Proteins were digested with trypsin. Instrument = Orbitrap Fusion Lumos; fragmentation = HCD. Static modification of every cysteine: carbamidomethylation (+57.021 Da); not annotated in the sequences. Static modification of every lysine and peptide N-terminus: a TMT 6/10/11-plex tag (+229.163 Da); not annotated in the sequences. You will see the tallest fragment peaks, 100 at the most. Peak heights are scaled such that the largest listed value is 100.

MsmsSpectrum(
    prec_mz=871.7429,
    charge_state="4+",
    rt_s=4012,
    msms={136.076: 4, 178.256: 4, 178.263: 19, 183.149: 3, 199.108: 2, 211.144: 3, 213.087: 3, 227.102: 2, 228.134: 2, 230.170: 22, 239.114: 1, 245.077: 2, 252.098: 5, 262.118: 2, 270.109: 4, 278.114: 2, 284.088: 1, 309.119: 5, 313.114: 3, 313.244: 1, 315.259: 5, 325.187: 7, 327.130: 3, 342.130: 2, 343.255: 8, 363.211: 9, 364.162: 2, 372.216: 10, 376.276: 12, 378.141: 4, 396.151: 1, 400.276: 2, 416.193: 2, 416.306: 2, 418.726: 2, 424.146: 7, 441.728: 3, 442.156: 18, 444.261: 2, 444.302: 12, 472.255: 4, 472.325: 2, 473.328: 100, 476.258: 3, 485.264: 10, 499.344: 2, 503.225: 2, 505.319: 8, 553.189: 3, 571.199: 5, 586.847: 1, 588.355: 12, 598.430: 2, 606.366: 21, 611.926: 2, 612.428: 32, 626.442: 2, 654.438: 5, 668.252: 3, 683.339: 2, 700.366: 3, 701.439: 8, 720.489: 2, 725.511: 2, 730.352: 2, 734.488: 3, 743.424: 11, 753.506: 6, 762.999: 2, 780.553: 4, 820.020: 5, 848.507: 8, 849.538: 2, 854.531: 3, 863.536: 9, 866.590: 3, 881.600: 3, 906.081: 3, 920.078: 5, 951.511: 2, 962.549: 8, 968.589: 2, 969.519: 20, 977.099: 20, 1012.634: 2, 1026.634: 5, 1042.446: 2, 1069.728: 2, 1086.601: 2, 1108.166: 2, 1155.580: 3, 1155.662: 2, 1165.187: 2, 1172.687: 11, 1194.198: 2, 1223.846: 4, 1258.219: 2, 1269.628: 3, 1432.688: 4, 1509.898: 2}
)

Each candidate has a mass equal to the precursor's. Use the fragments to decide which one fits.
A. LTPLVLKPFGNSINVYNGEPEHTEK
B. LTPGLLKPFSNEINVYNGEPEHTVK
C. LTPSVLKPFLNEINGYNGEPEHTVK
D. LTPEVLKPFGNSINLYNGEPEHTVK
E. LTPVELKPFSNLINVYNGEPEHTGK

A = LTPLVLKPFGNSINVYNGEPEHTEK.

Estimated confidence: 0.99
Ions assigned: 376.276: y1; 505.319: y2; 606.366: y3; 743.424: y4; 372.216: y4^2; 969.519: y6; 485.264: y6^2; 1155.580: y8; 1269.628: y9; 1432.688: y10; 343.255: b1; 444.302: b2; 654.438: b4; 753.506: b5; 866.590: b6; 1223.846: b7; 612.428: b7^2; 734.488: b9^2; 762.999: b10^2; 820.020: b11^2; 863.536: b12^2; 920.078: b13^2; 977.099: b14^2; 1026.634: b15^2; 1108.166: b16^2; 1165.187: b17^2; 1258.219: b19^2; 588.355: y3-18; 363.211: y4-18^2; 951.511: y6-18; 476.258: y6-18^2; 854.531: b12-18^2; 968.589: b14-17^2; 315.259: a1; 416.306: a2; 626.442: a4; 725.511: a5; 183.149: int PL-28; 199.108: int TP; 211.144: int PL; 227.102: int EP; 228.134: int IN; 239.114: int HT; 278.114: int YN; 364.162: int PEH; 416.193: int PFGN; 503.225: int PFGNS; 780.553: int PLVLK; 136.076: imm(Y); 230.170: tag ion